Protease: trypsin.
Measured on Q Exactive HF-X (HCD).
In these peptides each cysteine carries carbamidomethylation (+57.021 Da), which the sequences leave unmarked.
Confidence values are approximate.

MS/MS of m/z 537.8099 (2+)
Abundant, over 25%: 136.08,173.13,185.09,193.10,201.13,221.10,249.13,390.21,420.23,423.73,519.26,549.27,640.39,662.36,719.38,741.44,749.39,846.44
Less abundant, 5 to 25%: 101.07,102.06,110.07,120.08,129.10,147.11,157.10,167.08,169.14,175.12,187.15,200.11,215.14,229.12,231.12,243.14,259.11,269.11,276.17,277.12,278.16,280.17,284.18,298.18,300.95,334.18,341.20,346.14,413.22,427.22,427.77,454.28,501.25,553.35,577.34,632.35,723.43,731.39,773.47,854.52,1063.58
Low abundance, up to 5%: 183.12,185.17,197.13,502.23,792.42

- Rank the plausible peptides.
  GYITSVIGHK
Probability: 99%

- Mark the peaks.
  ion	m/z
immonium H	110.07
y1-H2O	129.10
immonium Y	136.08
y1	147.11
a2	193.10
b2	221.10
y2	284.18
b3	334.18
y3	341.20
y8(2+)	427.77
y4	454.28
y5	553.35
y6	640.39
y7-H2O	723.43
y7	741.44
y8	854.52